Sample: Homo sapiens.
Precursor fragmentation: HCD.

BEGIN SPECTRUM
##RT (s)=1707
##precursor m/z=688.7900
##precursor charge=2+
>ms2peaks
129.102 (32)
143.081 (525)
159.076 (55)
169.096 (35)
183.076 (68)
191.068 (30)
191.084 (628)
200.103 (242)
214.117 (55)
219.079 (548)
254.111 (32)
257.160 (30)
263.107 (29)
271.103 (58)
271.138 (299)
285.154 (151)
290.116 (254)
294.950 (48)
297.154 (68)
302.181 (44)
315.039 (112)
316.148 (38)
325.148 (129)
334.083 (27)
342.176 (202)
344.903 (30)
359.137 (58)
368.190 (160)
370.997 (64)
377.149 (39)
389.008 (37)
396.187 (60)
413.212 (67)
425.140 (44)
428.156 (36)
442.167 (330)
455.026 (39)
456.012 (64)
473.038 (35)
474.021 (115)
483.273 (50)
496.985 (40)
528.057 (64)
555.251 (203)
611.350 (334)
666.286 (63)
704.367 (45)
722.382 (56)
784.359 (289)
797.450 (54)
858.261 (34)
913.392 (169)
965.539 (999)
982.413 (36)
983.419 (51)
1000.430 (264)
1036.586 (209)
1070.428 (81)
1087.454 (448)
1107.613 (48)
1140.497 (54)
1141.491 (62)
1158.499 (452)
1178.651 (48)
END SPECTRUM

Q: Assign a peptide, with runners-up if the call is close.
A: SMASSETQLGNHD [0.99]

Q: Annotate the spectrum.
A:
271.103	y2
442.167	y4
555.251	y5
784.359	y7
913.392	y8
1000.430	y9
1087.454	y10
1158.499	y11
219.079	b2
290.116	b3
377.149	b4
425.140	y4-NH3
666.286	y6-NH3
982.413	y9-H2O
1070.428	y10-NH3
1140.497	y11-H2O
359.137	b4-H2O
191.084	a2
159.076	int(AS)
285.154	int(LGN)
413.212	int(QLGN)
1141.491	y11-H2O 13C

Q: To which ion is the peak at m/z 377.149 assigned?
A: The m/z 377.149 peak is b4, meaning the first 4 residues (SMAS), charge 1+.

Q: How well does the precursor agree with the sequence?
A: The theoretical value, m/z 688.7910, yields a relative error of -1.4 ppm.